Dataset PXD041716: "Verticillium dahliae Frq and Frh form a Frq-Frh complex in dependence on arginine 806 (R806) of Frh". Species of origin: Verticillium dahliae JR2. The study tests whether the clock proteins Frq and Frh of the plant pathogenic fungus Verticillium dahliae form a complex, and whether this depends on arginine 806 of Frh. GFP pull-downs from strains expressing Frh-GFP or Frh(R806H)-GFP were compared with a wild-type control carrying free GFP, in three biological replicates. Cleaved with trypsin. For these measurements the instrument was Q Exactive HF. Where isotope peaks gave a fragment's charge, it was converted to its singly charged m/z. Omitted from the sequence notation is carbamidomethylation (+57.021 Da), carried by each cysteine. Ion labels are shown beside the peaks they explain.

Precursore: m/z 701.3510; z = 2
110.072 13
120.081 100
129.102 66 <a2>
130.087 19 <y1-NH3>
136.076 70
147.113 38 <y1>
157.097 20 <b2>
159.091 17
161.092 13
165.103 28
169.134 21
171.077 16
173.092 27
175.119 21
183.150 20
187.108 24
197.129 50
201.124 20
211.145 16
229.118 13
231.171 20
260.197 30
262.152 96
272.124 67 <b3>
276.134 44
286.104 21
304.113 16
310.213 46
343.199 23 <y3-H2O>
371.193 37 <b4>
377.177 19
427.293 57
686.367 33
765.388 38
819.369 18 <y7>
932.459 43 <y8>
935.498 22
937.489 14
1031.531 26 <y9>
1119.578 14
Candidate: GVDVVLDDDLVDK
Conf.: 90%
Monoisotopic mass: 1400.7035 Da
Precursor mass error: -11.4 ppm
Matched intensity: 27%
Order not shown by the fragments: G1-V2, D7-D12